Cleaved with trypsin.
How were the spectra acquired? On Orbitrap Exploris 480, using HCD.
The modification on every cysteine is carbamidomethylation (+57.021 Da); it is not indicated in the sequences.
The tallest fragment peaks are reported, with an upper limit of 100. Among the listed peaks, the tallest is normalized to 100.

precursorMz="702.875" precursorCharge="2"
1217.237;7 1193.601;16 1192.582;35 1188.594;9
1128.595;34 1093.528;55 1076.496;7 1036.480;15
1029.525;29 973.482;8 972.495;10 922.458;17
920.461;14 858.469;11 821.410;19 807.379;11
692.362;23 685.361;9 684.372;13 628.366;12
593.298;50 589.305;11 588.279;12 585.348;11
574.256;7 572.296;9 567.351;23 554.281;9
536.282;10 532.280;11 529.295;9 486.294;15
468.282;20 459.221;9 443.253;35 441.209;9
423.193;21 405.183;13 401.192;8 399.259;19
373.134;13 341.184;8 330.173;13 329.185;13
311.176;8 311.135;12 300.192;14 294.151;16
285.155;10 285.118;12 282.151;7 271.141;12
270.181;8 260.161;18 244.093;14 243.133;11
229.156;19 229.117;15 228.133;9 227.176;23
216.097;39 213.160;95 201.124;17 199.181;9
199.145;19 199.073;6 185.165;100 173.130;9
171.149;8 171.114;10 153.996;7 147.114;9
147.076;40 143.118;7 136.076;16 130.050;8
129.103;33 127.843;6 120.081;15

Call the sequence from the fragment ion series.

The precursor's neutral mass is 1403.735 Da, given m/z 702.875 and charge 2+.

y fragments, read from the C-terminus, starting with one water and one proton (19.018):
y1 147.114: +128.096 = K
y2 294.151: +147.037 = M(+15.99)
y3 423.193: +129.042 = E
y4 536.282: +113.089 = L/I
y5 593.298: +57.016 = G
y6 692.362: +99.064 = V
y7 821.410: +129.048 = E
y8 922.458: +101.048 = T
y10 1093.528: +171.070 = a gap that fits G + N (order open)
y11 1192.582: +99.054 = V
Spacing between the final y ion and MH+: 212.16 = a gap that fits L/I + V (order open)

These steps get as far as (212.16 Da)V(171.070 Da)TEVGLEM(ox)K, leaving the gaps open. L is written for L/I.

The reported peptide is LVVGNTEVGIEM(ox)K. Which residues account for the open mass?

Gap 212.16 -> LV (212.152)
Gap 171.070 -> GN (171.064)
Its calculated mass is 1403.733 Da, and the precursor gives 1403.735.

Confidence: 99%
Peak annotations: 147.114: y1 | 294.151: y2 | 423.193: y3 | 536.282: y4 | 593.298: y5 | 692.362: y6 | 821.410: y7 | 922.458: y8 | 1093.528: y10 | 1192.582: y11 | 213.160: b2 | 129.103: y1-18 | 405.183: y3-18 | 628.366: y6-64 | 1029.525: y10-64 | 1076.496: y10-17 | 1128.595: y11-64 | 588.279: y11-17^2 | 185.165: a2 | 270.181: internal VGI | 271.141: internal VGN